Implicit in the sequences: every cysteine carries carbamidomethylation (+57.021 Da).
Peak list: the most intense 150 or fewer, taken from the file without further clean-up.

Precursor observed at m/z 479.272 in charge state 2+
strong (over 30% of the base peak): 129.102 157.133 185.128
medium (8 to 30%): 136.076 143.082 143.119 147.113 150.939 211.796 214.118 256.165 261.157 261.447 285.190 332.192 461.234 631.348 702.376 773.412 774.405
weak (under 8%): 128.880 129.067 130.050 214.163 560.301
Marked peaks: 129.102 y1-H2O | 143.082 internal-AA | 147.113 y1 | 157.133 a2 | 185.128 b2 | 214.118 internal-AAA | 256.165 b3 | 261.157 y2 | 332.192 y3 | 461.234 y4 | 560.301 y5 | 702.376 y7 | 773.412 y8
Best match: AIAAAVEANK
Conf.: high
Alternative assignments: -
Modified residues: none
Molecular formula: C41H72N12O14
Monoisotopic mass: 956.5291 Da
Intensity explained: 74%
Bond coverage: 7 of 9
Protein's organism: Acinetobacter junii
Measured neutral mass: 956.529 Da
Order not shown by the fragments: A1-I2

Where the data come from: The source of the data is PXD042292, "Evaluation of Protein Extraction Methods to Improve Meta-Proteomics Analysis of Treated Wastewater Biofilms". Proteins were proteolysed with trypsin. The instrument in this experiment was Q Exactive HF.